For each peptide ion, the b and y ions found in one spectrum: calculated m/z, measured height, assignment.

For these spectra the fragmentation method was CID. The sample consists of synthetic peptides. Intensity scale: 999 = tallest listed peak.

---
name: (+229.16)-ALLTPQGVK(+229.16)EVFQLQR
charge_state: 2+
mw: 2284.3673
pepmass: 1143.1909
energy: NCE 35
mass_to_charge: [414.291,416.262,527.375,544.320,628.423,683.945,688.417,691.389,716.927,725.476,748.466,780.957,790.457,798.000,829.483,853.534,871.534,880.007,910.556,919.500,935.564,936.549,992.106,993.091,1009.624,1056.135,1276.757,1366.882,1375.826,1432.847,1495.925,1560.906,1594.993,1657.959,1742.062,1759.006,1870.120,1872.090,1983.204,1985.175]
relInt: [190,20,260,30,350,20,10,60,40,10,20,10,110,20,250,50,30,100,30,60,70,60,60,110,70,100,110,60,30,130,90,30,60,999,70,330,40,130,40,50]
ann: ["b2","y3","b3","y4","b4","b9(2+)","y9(2+)","y5","y10(2+)","b5","b10(2+)","y11(2+)","y6","b11(2+)","y12(2+)","b6","b12(2+)","y13(2+)","b7","y7","b13(2+)","y14(2+)","b14(2+)","y15(2+)","b8","b15(2+)","y8","b9","y9","y10","b10","y11","b11","y12","b12","y13","b13","y14","b14","y15"]

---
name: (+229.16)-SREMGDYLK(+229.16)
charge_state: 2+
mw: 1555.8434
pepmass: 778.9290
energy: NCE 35
mass_to_charge: [376.276,453.221,473.303,489.360,591.295,602.346,620.831,652.423,733.386,767.450,790.408,824.472,905.435,955.512,1068.498,1084.555,1181.582]
relInt: [210,20,70,60,30,40,20,979,60,30,20,30,999,70,50,70,90]
ann: ["y1","b6(2+)","b2","y2","b8(2+)","b3","y8(2+)","y3","b4","y4","b5","y5","b6","y6","b7","y7","b8"]

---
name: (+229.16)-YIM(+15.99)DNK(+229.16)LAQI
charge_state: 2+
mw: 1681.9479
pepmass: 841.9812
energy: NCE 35
mass_to_charge: [393.234,620.344,676.886,712.405,768.380,776.434,801.540,915.582]
relInt: [125,125,250,500,500,999,375,749]
ann: ["b1","b6(2+)","b7(2+)","b8(2+)","b4","b9(2+)","y5","y6"]

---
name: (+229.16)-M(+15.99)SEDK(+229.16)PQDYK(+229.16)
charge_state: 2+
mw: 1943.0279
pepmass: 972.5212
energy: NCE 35
mass_to_charge: [376.276,377.206,533.286,539.339,593.280,618.871,654.366,703.355,708.307,740.906,782.425,784.422,784.887,879.477,1065.565,1236.735,1351.762,1405.703,1480.805,1567.837,1568.767]
relInt: [70,40,20,629,10,659,40,180,390,20,20,70,80,210,40,999,100,559,20,40,40]
ann: ["y1","b1","b5(2+)","y2","b3","y6(2+)","y3","b8(2+)","b4","y8(2+)","y4","y9(2+)","b9(2+)","y5","b5","y6","y7","b8","y8","y9","b9"]

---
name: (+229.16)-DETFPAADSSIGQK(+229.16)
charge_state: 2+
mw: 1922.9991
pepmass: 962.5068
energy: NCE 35
mass_to_charge: [345.197,376.276,474.240,504.334,561.356,575.287,674.440,675.367,722.356,761.472,790.412,819.409,848.504,890.446,1034.568,1076.510,1105.605,1163.542,1202.658,1250.574,1349.726,1363.658,1420.679,1450.774,1548.738,1579.817]
relInt: [100,110,110,30,160,200,40,30,400,70,20,50,999,170,90,619,40,20,470,20,60,30,10,30,30,40]
ann: ["b1","y1","b2","y2","y3","b3","y4","y11(2+)","b4","y5","y13(2+)","b5","y6","b6","y8","b8","y9","b9","y10","b10","y11","b11","b12","y12","b13","y13"]

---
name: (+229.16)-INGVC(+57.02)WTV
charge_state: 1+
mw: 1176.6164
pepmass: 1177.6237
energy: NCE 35
mass_to_charge: [343.254,457.297,514.319,565.244,613.387,773.418,835.377,959.497,1060.545]
relInt: [30,170,200,10,490,480,60,839,999]
ann: ["b1","b2","b3","y4","b4","b5","y7","b6","b7"]

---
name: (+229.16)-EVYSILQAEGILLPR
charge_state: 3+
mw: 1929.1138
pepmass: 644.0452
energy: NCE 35
mass_to_charge: [272.172,359.213,385.256,399.248,434.766,458.281,498.340,555.338,611.424,621.345,655.396,668.445,708.377,736.927,797.488,821.461,868.525,934.545,996.584,1062.603]
relInt: [583,21,999,42,21,62,354,125,333,500,42,271,42,21,167,167,83,62,62,62]
ann: ["y2","b1","y3","y7(2+)","y8(2+)","b2","y4","y10(2+)","y5","b3","y12(2+)","y6","b4","y13(2+)","y7","b5","y8","b6","y9","b7"]